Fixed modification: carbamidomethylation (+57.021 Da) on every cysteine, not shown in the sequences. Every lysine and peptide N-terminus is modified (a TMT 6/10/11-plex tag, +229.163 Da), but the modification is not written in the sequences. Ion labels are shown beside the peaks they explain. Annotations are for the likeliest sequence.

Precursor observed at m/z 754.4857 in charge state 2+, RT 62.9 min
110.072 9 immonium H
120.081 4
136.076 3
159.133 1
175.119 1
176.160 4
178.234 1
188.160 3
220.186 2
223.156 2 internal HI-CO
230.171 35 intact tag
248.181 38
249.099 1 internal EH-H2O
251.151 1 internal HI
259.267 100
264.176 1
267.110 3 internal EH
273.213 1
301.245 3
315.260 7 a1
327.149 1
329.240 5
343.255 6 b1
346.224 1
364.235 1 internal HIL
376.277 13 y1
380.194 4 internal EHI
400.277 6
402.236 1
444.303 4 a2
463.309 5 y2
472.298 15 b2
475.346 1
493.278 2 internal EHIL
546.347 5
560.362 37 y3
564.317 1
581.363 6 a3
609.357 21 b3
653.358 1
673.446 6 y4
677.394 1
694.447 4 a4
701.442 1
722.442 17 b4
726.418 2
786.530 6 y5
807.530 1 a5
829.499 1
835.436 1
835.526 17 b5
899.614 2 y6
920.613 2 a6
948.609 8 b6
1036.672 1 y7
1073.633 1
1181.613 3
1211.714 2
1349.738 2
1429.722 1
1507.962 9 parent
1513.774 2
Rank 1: IEHILIPSK
Match probability: 0.99
Mods: only the fixed ones
Chemical formula: C65[13C]8H124N14[15N]2O17
Theoretical neutral mass: 1506.9539 Da
Mass error: +1.9 ppm
Share of listed intensity explained: 55%
Backbone bonds with an ion: 8 of 8
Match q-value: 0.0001
Observed mass: 1506.957 Da

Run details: Species of origin: Bacillus subtilis PY79. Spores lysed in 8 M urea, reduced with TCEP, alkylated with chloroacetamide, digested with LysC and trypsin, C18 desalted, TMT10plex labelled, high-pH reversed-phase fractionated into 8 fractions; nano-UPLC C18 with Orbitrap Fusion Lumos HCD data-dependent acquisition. Experimental condition: strain: PY79; material: mature spores; extract: high pH reversed-phase peptide fraction; fraction: 6. Digestion enzyme: trypsin.